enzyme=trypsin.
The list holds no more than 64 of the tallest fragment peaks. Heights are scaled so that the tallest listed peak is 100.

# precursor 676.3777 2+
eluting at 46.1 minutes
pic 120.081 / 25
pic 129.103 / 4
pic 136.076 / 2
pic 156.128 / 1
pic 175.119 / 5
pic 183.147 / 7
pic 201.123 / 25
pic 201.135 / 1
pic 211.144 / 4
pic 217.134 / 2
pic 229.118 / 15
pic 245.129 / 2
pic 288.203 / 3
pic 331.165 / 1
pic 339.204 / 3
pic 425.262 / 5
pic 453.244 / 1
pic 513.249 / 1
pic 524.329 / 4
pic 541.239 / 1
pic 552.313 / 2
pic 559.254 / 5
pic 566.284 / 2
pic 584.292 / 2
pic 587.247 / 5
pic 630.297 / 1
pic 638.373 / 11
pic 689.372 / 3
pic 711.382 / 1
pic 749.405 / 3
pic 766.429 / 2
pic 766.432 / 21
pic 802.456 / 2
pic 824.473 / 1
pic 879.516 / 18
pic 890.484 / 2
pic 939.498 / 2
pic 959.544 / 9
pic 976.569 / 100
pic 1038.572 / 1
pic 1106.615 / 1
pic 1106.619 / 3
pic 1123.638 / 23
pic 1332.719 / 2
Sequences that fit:
1. DIFPLQNVHIR (high, 99%)
Mods: none | Calculated mass: 1350.7408 Da | Precursor error: +0.0 ppm | Explained intensity: 85% | Observed mass: 1350.741 Da
Annotation:
ion	m/z
y1	175.119
y2	288.203
y3	425.262
y4	524.329
y5	638.373
y6	766.432
y7	879.516
y8	976.569
y9	1123.638
b2	229.118
y6-NH3	749.405
y8-NH3	959.544
y9-NH3	1106.615
a2	201.123
PL internal	211.144
FP-CO internal	217.134
FP internal	245.129
PLQ internal	339.204
PLQN internal	453.244
PLQNV internal	552.313
PLQNVH internal	689.372
imm F	120.081